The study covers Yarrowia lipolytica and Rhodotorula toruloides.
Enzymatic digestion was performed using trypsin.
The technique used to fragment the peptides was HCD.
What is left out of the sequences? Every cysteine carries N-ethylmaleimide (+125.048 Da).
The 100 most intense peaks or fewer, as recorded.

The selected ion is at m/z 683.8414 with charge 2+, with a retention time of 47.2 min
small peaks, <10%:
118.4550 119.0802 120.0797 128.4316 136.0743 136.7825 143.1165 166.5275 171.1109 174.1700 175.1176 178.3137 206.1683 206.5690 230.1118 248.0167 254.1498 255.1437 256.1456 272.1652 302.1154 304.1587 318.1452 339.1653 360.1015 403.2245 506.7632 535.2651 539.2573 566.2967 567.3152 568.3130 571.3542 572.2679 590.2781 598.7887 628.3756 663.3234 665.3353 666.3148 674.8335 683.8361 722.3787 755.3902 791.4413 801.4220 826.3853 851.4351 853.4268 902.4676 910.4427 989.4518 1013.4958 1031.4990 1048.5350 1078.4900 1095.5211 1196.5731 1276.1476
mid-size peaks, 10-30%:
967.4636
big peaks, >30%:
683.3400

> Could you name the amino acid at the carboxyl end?
Arginine (R)

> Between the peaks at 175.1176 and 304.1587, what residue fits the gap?
The two peaks differ by 129.0411; this matches glutamate (E), residue mass 129.0426.

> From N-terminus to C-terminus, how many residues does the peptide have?
It has 13 residues.

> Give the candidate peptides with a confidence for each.
GITQGGMGVYVER [0.99]

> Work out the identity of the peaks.
136.0743: imm Y, 143.1165: a2, 171.1109: b2, 175.1176: y1, 230.1118: int. TQ, 254.1498: b3-H2O, 272.1652: b3, 304.1587: y2, 403.2245: y3, 539.2573: y10-H2O++, 566.2967: y4, 590.2781: y11-NH3++, 598.7887: y11++, 674.8335: precursor-H2O++, 683.8361: precursor++, 722.3787: y6, 853.4268: y7, 910.4427: y8, 967.4636: y9, 1078.4900: y10-NH3, 1095.5211: y10, 1196.5731: y11

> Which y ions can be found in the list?
y1, y2, y3, y4, y6, y7, y8, y9, y10 and y11.